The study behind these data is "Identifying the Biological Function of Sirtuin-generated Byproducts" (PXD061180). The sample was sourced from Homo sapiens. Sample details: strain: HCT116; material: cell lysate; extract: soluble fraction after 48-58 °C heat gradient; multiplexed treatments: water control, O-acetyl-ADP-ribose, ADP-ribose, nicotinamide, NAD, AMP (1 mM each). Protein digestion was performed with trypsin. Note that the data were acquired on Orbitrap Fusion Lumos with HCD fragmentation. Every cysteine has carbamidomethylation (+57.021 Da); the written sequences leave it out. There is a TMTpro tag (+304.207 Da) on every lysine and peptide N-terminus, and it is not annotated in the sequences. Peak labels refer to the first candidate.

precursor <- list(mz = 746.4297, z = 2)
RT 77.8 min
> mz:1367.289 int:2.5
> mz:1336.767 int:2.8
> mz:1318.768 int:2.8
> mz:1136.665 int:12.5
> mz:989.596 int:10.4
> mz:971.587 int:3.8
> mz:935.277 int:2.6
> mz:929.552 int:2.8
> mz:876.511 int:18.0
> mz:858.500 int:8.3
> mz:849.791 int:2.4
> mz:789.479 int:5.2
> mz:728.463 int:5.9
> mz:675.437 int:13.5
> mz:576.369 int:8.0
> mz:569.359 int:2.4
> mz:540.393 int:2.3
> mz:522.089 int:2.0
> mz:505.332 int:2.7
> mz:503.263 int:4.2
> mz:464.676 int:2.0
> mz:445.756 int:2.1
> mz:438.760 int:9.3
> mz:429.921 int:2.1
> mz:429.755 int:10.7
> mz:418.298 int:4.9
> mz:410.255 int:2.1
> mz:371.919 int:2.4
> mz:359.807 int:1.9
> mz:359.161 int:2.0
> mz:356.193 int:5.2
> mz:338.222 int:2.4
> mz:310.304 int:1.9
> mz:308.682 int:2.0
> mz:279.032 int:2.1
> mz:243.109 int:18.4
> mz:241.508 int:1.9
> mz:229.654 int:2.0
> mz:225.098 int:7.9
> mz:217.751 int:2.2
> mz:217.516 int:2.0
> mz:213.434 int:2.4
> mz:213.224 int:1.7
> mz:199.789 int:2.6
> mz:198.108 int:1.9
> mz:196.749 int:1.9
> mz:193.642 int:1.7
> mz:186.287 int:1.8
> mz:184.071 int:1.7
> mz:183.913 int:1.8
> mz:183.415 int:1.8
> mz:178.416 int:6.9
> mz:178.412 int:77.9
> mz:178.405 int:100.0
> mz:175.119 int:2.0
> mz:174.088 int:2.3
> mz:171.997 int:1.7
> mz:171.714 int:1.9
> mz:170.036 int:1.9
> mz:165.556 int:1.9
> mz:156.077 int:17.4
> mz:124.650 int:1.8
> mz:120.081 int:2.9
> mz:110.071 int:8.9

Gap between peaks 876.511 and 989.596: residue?
The difference is 113.085, which corresponds to leucine or isoleucine (L/I), residue mass 113.084.

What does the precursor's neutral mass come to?
(m/z − 1.00728) × 2 = 1490.845 Da.

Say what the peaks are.
156.077 -> y1 +H | 243.109 -> y2 +S | 356.193 -> y3 +L | 503.263 -> y4 +F | 418.298 -> b1 +L | 505.332 -> b2 +S | 576.369 -> b3 +A | 675.437 -> b4 +V | 789.479 -> b5 +N | 876.511 -> b6 +S | 989.596 -> b7 +I | 1136.665 -> b8 +F | 225.098 -> y2-H2O | 858.500 -> b6-H2O | 971.587 -> b7-H2O | 1318.768 -> b10-H2O | 110.071 -> immonium H | 120.081 -> immonium F

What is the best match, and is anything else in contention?
LSAVNSIFLSH
Confidence: confident
Other candidates: none close

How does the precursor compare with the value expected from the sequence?
That is an error of +2.1 ppm, since the calculated m/z is 746.4282.

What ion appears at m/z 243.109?
m/z 243.109 = y2; the last 2 residues (SH), charge 1+.

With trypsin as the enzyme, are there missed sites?
None were missed.